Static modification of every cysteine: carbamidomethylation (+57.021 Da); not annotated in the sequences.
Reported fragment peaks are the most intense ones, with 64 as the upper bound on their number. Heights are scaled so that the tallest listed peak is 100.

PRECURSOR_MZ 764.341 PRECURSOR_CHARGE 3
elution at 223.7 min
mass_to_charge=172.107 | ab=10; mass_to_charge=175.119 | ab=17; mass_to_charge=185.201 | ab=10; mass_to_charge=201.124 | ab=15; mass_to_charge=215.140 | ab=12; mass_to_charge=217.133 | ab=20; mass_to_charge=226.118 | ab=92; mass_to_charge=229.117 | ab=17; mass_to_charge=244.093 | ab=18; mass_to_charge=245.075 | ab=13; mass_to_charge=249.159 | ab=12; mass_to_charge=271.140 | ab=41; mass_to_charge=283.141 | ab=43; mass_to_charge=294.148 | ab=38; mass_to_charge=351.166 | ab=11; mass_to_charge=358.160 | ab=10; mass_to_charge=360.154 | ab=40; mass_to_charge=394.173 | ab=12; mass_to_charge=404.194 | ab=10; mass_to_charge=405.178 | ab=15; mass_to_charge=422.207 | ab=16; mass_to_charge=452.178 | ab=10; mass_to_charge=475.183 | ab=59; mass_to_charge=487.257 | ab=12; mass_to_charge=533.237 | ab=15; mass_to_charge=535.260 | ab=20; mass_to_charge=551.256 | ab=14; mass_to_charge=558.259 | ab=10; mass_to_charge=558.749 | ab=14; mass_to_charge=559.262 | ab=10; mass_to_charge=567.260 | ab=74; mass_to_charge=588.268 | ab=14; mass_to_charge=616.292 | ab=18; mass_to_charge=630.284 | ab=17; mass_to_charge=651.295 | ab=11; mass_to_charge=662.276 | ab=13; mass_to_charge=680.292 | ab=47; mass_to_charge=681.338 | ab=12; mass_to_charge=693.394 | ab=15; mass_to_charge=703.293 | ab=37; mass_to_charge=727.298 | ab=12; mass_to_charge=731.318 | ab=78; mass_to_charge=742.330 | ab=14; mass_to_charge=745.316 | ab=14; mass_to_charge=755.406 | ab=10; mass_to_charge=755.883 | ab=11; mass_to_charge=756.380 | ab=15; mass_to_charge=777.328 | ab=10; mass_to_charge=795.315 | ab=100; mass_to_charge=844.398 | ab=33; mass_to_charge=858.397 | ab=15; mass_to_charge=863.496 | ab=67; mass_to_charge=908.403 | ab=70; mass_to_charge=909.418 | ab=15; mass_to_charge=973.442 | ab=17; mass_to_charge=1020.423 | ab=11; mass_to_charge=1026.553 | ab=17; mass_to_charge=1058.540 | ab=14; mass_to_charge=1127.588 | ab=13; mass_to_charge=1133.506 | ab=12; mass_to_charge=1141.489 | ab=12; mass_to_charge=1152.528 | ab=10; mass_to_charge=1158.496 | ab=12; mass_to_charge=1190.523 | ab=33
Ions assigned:
ion	m/z
y2+ +M(ox)K	294.148
y3+ +Q	422.207
y4+ +E	551.256
y5+ +E	680.292
y6+ +D	795.315
y7+ +I	908.403
y9+ +PQ	1133.506
y9++	567.260
y10+ +G	1190.523
y19+++	731.318
b3+ +VGN	271.140
b6+ +PFD	630.284
b7+ +D	745.316
b8+ +I	858.397
b11+ +DQG	1158.496
y3-H2O+	404.194
y3-NH3+	405.178
y4-H2O+	533.237
y5-CH4SO+	616.292
y5-H2O+	662.276
y9-CH4SO++	535.260
y9-H2O++	558.259
y9-NH3++	558.749
y11-NH3++	651.295
b4-NH3+	351.166
b7-H2O+	727.298
b11-NH3+	1141.489
internal DI-CO	201.124
internal PQ	226.118
internal DI	229.117
internal DQ	244.093
internal DE	245.075
internal QGP	283.141
internal IDE	358.160
internal PFD	360.154
internal PFDD	475.183
internal PFDDI	588.268
internal PFDDID	703.293
Putative peptide: VGNPFDDIDQGPQIDEEQM(ox)K, probability 99%
PTMs: oxidation on M19 | Theoretical neutral mass: 2290.0060 Da | Intensity explained: 73% | Backbone bonds with an ion: 13 of 19 | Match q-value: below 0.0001 | Source protein: Aldehyde dehydrogenase domain-containing protein (TRIADDRAFT_37388, B3RSM9) | Residues: 325-344 | Residues the ladder does not order: G2-N3, P4-D6, D9-Q10, P12-Q13, M19-K20

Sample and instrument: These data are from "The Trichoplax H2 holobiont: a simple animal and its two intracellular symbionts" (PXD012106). This one is from Trichoplax sp. H2. Sample conditions: material: whole animals. Proteins were cut into peptides with trypsin. Instrument: Q Exactive, HCD.